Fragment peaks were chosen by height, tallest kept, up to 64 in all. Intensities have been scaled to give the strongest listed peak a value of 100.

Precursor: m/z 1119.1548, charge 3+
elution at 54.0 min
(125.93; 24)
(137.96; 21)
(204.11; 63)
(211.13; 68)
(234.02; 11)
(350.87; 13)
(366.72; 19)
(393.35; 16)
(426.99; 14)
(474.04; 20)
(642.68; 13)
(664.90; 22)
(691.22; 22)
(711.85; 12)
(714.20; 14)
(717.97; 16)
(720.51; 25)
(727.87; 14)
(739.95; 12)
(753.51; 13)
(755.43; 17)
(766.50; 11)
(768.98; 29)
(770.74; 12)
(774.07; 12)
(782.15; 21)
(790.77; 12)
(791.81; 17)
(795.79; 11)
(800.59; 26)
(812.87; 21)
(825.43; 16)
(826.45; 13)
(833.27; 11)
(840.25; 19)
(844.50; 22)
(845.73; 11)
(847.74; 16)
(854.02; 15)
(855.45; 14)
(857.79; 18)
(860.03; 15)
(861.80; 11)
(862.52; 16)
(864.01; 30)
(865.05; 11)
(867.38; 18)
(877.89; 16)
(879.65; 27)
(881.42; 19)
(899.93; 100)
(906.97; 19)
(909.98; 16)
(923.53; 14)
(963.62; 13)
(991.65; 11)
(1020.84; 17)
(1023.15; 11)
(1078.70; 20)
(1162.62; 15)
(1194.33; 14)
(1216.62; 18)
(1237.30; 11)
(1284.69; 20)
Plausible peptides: no reliable match
Observed mass: 3354.443 Da

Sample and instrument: The origin of the sample is Homo sapiens. Experimental condition: strain: HEK293T; material: cells; treatment: biotin; extract: streptavidin pull-down of biotinylated proteins. Protein digestion was performed with trypsin. Which instrument and fragmentation? Orbitrap Fusion and HCD. Fragment m/z values are accurate only to about 0.5.